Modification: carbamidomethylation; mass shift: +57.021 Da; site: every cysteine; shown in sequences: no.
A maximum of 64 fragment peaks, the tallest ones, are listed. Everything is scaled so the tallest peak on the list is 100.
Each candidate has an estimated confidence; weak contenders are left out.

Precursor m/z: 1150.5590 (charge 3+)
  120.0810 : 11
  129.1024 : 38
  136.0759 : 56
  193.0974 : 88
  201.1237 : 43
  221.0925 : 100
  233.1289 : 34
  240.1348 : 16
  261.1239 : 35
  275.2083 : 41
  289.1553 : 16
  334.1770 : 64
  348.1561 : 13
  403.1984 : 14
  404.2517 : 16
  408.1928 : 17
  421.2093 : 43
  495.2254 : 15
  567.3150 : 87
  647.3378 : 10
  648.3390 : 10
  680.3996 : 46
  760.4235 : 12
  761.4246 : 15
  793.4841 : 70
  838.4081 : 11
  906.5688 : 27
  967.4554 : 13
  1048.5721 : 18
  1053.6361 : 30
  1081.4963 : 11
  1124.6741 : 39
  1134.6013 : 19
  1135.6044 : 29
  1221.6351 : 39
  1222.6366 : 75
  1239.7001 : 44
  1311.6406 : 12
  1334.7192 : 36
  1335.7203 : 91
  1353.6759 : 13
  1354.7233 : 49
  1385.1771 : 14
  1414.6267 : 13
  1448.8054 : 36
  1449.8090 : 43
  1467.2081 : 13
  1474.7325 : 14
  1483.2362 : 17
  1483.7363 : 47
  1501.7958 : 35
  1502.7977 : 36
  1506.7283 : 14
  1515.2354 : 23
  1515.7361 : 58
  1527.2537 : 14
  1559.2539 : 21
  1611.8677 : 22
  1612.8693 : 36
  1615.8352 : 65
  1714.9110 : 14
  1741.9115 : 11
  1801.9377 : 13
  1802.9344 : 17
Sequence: GYLSPYFSTNKENM[Oxidation]SVNFDDAFILIYEKK
How sure: firm
Mods: oxidation on M14
Intensity explained: 68%
Bond coverage: 19 of 28
Order taken from the database: G1-Y2, P5-Y6, S8-M14
Peak identities: imm(F) (120.0810) | y1-H2O (129.1024) | imm(Y) (136.0759) | a2 (193.0974) | LS internal (201.1237) | b2 (221.0925) | PY-CO internal (233.1289) | PY internal (261.1239) | y2 (275.2083) | b3 (334.1770) | SPY internal (348.1561) | b4-H2O (403.1984) | y3 (404.2517) | PYF internal (408.1928) | b4 (421.2093) | SPYF internal (495.2254) | y4 (567.3150) | y5 (680.3996) | y6 (793.4841) | y7 (906.5688) | y8 (1053.6361) | y9 (1124.6741) | y10 (1239.7001) | y22(2+) (1311.6406) | y11 (1354.7233) | y23(2+) (1385.1771) | y25-CH4SO(2+) (1483.2362) | y25-CH4SO(2+) 13C (1483.7363) | y12 (1501.7958) | y12 13C (1502.7977) | y25-NH3(2+) (1506.7283) | y25(2+) (1515.2354) | y25(2+) 13C (1515.7361) | y13 (1615.8352) | y14 (1714.9110) | y15 (1801.9377) | y15 13C (1802.9344)

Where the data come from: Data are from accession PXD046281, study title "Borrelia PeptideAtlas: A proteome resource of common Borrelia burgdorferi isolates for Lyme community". Sample source (organism): Borreliella burgdorferi. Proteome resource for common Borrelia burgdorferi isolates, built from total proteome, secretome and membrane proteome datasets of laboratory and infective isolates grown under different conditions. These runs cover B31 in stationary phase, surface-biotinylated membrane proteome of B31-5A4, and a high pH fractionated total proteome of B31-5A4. Sample conditions: run type: fraction series; strain: B31-5A4; extract: total proteome, high pH reversed-phase fractionation; fraction: fraction 11.